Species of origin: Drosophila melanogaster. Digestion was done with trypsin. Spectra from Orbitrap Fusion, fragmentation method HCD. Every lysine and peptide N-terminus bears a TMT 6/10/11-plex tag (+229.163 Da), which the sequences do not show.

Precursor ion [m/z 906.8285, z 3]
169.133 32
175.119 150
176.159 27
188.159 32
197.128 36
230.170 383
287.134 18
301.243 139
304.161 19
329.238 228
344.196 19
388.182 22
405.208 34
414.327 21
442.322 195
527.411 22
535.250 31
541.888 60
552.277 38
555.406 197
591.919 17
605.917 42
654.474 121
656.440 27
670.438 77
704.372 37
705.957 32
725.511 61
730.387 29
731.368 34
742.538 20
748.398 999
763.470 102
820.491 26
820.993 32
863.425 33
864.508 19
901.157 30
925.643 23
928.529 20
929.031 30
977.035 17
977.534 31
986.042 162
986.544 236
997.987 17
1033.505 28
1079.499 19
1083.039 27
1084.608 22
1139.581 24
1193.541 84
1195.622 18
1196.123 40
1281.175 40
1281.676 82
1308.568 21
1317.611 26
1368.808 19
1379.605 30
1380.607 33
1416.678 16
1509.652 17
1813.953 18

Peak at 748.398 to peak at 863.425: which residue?
Observed 115.027, residue mass 115.027, matched to aspartate (D).

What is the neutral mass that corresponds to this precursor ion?
Computed: 2717.464 Da. Method: (m/z − 1.00728) × 3.

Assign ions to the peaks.
175.119: y1 +R, 304.161: y2 +E, 405.208: y3 +T, 552.277: y4 +F, 748.398: y6 +PV, 863.425: y7 +D, 1079.499: y9 +SE, 1193.541: y10 +N, 1308.568: y11 +D, 1379.605: y12 +A, 1195.622: y19 2+, 329.238: b1 +V, 442.322: b2 +L, 555.406: b3 +L, 654.474: b4 +V, 725.511: b5 +A, 541.888: b6 2+ +K, 605.917: b7 2+ +Q, 670.438: b8 2+ +E, 705.957: b9 2+ +A, 763.470: b10 2+ +D, 820.491: b11 2+ +N, 928.529: b13 2+ +SE, 986.042: b14 2+ +D, 287.134: y2-NH3, 388.182: y3-NH3, 535.250: y4-NH3, 730.387: y6-H2O, 731.368: y6-NH3, 977.035: b14-H2O 2+, 977.534: b14-NH3 2+, 301.243: a1, 414.327: a2, 527.411: a3, 901.157: precursor-NH3 3+, 169.133: int PV-CO, 197.128: int PV, 344.196: int PVF, 230.170: cleaved tag, 820.993: b11 2+ M+1, 929.031: b13 2+ M+1, 986.544: b14 2+ M+1, 1196.123: y19 2+ M+1, 1380.607: y12 M+1

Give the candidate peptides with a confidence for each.
1. VLLVAKQEADNSEDPVFTER	0.99

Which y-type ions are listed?
y1, y2, y3, y4, y6, y7, y9, y10, y11, y12 and y19.

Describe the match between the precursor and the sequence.
Taking 906.8287 as the calculated m/z, the error equals -0.2 ppm.